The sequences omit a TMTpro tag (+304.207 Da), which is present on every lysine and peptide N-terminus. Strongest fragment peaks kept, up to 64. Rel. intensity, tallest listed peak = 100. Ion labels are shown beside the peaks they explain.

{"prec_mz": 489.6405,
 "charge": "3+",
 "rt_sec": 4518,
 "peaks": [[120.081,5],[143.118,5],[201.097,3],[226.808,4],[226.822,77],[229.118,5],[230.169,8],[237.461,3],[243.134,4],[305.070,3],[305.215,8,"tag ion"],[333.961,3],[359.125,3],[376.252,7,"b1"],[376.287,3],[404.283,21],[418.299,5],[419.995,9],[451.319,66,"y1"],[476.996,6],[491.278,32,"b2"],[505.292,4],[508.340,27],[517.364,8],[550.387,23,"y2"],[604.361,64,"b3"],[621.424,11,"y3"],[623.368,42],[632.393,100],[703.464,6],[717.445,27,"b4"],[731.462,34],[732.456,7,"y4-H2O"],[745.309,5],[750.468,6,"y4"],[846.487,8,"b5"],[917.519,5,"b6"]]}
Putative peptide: ADLLEAVK
Est. probability: 99%
Calculated monoisotopic mass: 1465.9001 Da; Precursor mass error: -0.3 ppm; Share of listed intensity explained: 40%; Cleavages seen: 7 of 7; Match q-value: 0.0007; Species: Bdellovibrio bacteriovorus

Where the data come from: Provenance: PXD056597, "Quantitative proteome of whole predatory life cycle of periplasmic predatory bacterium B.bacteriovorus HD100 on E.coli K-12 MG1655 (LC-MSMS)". Species sampled: Bdellovibrio bacteriovorus HD100. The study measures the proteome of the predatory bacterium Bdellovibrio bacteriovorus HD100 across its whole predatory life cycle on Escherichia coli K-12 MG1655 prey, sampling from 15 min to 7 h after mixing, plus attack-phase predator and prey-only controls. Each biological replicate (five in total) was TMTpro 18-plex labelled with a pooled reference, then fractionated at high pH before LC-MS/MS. Sample conditions: strain: HD100 and K-12 MG1655; material: cell pellet; genotype: wild type; medium: Ca/HEPES buffer. The peptides come from proteins digested with trypsin. The measurements were made on Orbitrap Fusion Lumos.